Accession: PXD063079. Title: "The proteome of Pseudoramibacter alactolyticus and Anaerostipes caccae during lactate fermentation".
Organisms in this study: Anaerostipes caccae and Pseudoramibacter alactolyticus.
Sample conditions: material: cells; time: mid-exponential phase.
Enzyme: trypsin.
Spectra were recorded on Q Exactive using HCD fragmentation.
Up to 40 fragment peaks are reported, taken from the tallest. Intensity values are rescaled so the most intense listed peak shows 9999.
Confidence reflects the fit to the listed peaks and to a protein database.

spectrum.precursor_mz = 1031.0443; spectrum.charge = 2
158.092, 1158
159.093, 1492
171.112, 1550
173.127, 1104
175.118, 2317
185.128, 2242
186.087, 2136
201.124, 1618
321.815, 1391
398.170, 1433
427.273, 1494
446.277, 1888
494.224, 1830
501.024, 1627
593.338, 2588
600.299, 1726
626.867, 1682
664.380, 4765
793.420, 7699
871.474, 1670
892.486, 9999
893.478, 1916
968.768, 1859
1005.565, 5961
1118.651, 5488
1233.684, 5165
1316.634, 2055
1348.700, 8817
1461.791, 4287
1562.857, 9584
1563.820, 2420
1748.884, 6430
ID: LAQGETLDDLLVEAFATVR 99%
Modified residues: none; Theoretical neutral mass: 2060.0790 Da; Error: -2.4 ppm; Bonds covered: 14 of 18; Observed mass: 2060.074 Da; Residues whose order the peaks leave open: L1-A2, G4-E5, A16-V18
Labelled peaks: {"175.12": "y1", "446.28": "y4", "593.34": "y5", "664.38": "y6", "793.42": "y7", "892.49": "y8", "1005.57": "y9", "1118.65": "y10", "1233.68": "y11", "1348.70": "y12", "1461.79": "y13", "1562.86": "y14", "1748.88": "y16", "185.13": "b2", "600.30": "b6", "158.09": "y1-NH3", "173.13": "int TV-CO", "186.09": "int QG", "201.12": "int TV"}